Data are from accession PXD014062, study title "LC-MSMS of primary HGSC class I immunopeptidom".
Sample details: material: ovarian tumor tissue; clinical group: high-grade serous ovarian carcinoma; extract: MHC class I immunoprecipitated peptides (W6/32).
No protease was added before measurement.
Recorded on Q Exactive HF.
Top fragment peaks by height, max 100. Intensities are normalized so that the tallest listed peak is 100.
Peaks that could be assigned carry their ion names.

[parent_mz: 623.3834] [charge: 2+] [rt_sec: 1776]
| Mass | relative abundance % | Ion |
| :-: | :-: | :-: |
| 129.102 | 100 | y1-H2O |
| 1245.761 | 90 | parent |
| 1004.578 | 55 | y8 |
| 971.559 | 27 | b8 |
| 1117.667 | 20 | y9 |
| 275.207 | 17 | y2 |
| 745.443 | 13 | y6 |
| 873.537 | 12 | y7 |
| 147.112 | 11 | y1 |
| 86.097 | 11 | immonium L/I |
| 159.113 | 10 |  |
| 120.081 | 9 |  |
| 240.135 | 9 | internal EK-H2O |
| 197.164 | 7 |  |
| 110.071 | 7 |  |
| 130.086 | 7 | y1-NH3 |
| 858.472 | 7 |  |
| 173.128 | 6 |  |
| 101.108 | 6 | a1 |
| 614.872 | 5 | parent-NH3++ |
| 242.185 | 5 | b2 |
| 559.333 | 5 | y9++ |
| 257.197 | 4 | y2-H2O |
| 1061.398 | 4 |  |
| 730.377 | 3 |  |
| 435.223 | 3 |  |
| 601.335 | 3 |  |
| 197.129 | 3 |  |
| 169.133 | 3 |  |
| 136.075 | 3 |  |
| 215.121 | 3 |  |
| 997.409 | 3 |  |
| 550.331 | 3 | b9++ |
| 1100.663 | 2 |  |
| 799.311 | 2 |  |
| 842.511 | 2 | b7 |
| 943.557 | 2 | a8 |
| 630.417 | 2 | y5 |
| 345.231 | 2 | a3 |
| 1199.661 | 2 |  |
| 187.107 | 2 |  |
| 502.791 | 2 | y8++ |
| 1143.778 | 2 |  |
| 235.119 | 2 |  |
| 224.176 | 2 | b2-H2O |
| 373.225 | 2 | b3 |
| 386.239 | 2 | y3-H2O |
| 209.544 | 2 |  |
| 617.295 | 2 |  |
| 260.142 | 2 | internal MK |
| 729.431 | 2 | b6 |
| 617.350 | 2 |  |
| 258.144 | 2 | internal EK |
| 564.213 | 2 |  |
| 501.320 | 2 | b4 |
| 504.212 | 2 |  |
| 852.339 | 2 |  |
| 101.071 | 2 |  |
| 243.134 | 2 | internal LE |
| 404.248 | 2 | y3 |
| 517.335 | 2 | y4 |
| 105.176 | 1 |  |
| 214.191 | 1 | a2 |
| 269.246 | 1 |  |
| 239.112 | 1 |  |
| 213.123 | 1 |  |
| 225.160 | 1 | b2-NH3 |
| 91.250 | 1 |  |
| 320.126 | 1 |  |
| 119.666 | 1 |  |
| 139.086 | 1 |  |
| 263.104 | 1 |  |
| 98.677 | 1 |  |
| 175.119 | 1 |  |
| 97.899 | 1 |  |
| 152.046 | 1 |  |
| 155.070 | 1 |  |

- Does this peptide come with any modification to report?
  None to report.

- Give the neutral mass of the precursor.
  Computed: 1244.752 Da. Method: (m/z − 1.00728) × 2.

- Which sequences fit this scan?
  KIMKDILEKK
Estimated probability: 0.99

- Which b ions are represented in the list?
  b2, b3, b4, b6, b7, b8 and b9.

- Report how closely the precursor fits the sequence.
  With a calculated m/z of 623.3836, the error comes to -0.3 ppm.

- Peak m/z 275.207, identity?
  The peak at m/z 275.207 is the ion y2, which here means the last 2 residues (KK), charge 1+.

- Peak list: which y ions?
  y1, y2, y3, y4, y5, y6, y7, y8 and y9.